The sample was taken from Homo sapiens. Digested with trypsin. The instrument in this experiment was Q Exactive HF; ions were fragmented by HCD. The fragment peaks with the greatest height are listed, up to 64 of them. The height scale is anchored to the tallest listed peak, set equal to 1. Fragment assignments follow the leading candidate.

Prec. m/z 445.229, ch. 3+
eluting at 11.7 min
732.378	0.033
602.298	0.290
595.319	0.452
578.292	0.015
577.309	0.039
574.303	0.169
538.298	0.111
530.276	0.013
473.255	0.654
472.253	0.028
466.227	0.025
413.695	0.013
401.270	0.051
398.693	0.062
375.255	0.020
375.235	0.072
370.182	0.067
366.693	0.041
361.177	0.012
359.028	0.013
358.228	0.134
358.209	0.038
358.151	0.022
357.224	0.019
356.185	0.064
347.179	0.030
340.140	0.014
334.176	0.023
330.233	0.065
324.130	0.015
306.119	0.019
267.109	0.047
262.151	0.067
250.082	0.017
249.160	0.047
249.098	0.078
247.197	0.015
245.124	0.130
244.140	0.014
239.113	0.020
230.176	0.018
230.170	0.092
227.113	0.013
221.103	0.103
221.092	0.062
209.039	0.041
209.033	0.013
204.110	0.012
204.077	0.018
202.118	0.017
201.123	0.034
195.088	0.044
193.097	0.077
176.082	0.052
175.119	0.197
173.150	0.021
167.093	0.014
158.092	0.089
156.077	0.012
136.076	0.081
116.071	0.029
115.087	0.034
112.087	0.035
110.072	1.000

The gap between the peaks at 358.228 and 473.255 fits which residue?
The two peaks differ by 115.027; this matches aspartate (D), residue mass 115.027.

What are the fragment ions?
175.119 y1 +R | 262.151 y2 +S | 375.235 y3 +I | 538.298 y4 +Y | 595.319 y5 +G | 732.378 y6 +H | 366.693 y6^2+ | 358.228 b1 +(tmt)-Q | 473.255 b2 +D | 602.298 b3 +E | 370.182 b4^2+ +H | 398.693 b5^2+ +G | 158.092 y1-17 | 244.140 y2-18 | 245.124 y2-17 | 357.224 y3-18 | 358.209 y3-17 | 577.309 y5-18 | 578.292 y5-17 | 361.177 b4-18^2+ | 330.233 a1 | 574.303 a3 | 167.093 int(HG-28) | 193.097 int(GY-28) | 195.088 int(HG) | 201.123 int(IS) | 221.092 int(GY) | 239.113 int(EH-28) | 249.098 int(EH-18) | 267.109 int(EH) | 306.119 int(EHG-18) | 324.130 int(EHG) | 334.176 int(GYI) | 358.151 int(HGY) | 110.072 H immonium | 112.087 R-17 immonium | 136.076 Y immonium | 230.170 tag ion

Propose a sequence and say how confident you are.
* (tmt)-QDEHGYISR	almost certain, 99%